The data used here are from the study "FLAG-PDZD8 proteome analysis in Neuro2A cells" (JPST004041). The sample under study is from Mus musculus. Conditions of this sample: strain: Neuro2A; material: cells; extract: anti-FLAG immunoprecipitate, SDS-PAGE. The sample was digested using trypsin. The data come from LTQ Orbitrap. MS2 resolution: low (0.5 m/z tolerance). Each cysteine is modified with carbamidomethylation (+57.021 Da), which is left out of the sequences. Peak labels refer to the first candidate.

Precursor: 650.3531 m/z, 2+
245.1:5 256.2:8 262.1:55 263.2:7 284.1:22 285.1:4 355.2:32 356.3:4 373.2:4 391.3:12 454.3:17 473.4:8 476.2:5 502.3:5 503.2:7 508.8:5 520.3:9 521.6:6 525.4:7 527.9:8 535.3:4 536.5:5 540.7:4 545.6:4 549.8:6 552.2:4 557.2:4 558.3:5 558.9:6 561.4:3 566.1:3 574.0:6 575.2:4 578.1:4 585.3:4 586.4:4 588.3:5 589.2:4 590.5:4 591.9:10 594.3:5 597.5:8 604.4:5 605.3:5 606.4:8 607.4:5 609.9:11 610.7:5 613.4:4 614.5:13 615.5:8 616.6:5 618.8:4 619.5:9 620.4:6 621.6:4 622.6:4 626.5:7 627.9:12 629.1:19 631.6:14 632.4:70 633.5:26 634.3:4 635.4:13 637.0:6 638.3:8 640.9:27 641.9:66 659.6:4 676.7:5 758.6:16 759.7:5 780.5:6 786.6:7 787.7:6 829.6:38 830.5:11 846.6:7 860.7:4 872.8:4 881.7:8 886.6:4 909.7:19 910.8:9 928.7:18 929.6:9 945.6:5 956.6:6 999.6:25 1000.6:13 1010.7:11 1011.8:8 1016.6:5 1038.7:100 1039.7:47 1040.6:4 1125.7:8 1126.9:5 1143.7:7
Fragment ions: y2 +SR = 262.1 | y3 +E = 391.3 | y4 +E = 520.3 | y7 +AVR = 846.6 | y8 +V = 945.6 | y9 +A = 1016.6 | b3 +(ac)-AAV = 284.1 | b4 +A = 355.2 | b5 +V = 454.3 | b6 +A = 525.4 | b8 +VR = 780.5 | b9 +E = 909.7 | b10 +E = 1038.7 | b11 +S = 1125.7 | y2-17 = 245.1 | y3-18 = 373.2 | y4-18 = 502.3 | y4-17 = 503.2 | y9-17 = 999.6 | b7-18 = 606.4 | a3 = 256.2 | b4 isotope = 356.3 | b9 isotope = 910.8 | y9-17 isotope = 1000.6 | b10 isotope = 1039.7
Putative peptide: (ac)-AAVAVAVREESR (confidence 99%)
Mods: acetylation on the N-terminus | Bonds covered: 8 of 11 | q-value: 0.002 | Taxon: Mus musculus | Order taken from the database: A1-V3, V7-R8